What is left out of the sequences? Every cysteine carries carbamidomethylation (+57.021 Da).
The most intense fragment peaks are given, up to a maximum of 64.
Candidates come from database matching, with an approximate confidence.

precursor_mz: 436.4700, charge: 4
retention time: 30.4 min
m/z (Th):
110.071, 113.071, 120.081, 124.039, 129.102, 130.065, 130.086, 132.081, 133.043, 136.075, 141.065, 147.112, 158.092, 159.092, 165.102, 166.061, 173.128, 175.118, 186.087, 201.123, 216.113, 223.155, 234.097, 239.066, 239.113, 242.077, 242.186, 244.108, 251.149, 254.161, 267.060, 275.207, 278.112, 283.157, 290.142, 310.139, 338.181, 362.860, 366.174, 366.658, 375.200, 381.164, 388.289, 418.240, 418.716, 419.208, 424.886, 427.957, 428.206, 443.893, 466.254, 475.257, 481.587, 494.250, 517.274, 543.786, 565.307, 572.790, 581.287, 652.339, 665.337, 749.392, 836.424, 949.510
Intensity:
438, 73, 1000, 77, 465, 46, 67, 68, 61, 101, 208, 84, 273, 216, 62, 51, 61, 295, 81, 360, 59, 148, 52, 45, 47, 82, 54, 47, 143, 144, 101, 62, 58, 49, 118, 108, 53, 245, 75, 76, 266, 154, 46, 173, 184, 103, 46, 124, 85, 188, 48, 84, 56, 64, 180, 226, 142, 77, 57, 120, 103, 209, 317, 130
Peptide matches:
* NADLGWHISPSFKDR (firm)
Chemical formula: C78H115N23O23
Calculated monoisotopic mass: 1741.8536 Da
Precursor mass error: -1.6 ppm
Matched intensity: 67%
Source protein: T-cell immunoreceptor with Ig and ITIM domains (TIGIT, Q495A1)
Location: 70-84
Organism: Homo sapiens
Measured neutral mass: 1741.851 Da
Residues the ladder does not order: N1-A2
Peak identities:
- 175.118: y1
- 290.142: y2
- 418.240: y3
- 565.307: y4
- 283.157: y4(2+)
- 652.339: y5
- 749.392: y6
- 375.200: y6(2+)
- 836.424: y7
- 418.716: y7(2+)
- 949.510: y8
- 475.257: y8(2+)
- 543.786: y9(2+)
- 362.860: y9(3+)
- 424.886: y10(3+)
- 665.337: y11(2+)
- 443.893: y11(3+)
- 481.587: y12(3+)
- 186.087: b2
- 466.254: y8-H2O(2+)
- 158.092: a2
- 173.128: int IS-CO
- 201.123: int IS
- 216.113: int GW-CO
- 223.155: int HI-CO
- 244.108: int GW
- 251.149: int HI
- 338.181: int HIS
- 381.164: int GWH
- 494.250: int LGWH
- 110.071: imm H
- 120.081: imm F
- 159.092: imm W

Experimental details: The analysed material came from Homo sapiens. Sample details: material: urine; clinical group: healthy; extract: protein fraction (ultrafiltration retentate, digested); fraction: fraction 7-9; method: LC-MS/MS, Q Exactive. The data were collected using HCD fragmentation.